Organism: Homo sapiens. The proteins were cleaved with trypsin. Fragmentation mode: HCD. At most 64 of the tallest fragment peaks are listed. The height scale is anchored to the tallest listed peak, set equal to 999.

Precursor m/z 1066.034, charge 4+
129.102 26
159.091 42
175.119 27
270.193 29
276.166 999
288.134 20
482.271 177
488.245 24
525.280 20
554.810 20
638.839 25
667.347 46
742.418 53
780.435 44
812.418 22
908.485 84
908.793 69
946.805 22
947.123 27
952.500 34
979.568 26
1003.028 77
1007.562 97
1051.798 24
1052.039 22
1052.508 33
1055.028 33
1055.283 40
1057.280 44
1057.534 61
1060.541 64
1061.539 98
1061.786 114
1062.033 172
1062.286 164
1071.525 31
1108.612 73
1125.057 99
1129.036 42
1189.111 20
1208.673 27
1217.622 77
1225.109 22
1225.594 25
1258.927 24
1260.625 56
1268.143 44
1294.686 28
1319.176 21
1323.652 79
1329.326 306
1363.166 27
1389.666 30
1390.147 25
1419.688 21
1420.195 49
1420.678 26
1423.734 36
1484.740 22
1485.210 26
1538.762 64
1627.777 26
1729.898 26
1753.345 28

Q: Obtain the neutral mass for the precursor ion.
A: By the relation M = (m/z − 1.00728) × 4, M is 4260.107 Da.

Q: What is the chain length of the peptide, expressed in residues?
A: The peptide is 38 residues long.

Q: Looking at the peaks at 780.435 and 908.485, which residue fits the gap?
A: The gap is 128.050, which matches glutamine (Q), residue mass 128.059.

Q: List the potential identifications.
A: RLPDGQLQVTWEDSTTGKEDTGTFDTVLWAIGRVPDTR
Confidence: 99%

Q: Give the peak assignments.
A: 175.119 = y1; 276.166 = y2; 488.245 = y4; 742.418 = y13^2; 952.500 = y17^2; 1003.028 = y18^2; 1060.541 = y19^2; 1125.057 = y20^2; 1189.111 = y21^2; 1217.622 = y22^2; 1268.143 = y23^2; 1419.688 = y26^2; 946.805 = y26^3; 1627.777 = y29^2; 1260.625 = y34^3; 270.193 = b2; 482.271 = b4; 667.347 = b6; 780.435 = b7; 908.485 = b8; 1007.562 = b9; 1108.612 = b10; 554.810 = b10^2; 1294.686 = b11; 1423.734 = b12; 1538.762 = b13; 1071.525 = b19^2; 1129.036 = b20^2; 1225.594 = b33^3; 1329.326 = b36^3; 1052.039 = y19-17^2; 638.839 = b11-18^2; 979.568 = a9; 1061.539 = precursor-18^4; 1061.786 = precursor-17^4; 288.134 = TW internal; 159.091 = imm(W); 1062.033 = precursor-17^4 13C; 1062.286 = precursor-17^4 13C2; 1420.195 = y26^2 13C

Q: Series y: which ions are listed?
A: y1, y2, y4, y13, y17, y18, y19, y20, y21, y22, y23, y26, y29 and y34.

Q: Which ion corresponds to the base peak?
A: m/z 276.166 corresponds to y2, i.e. the last 2 residues (TR), charge 1+.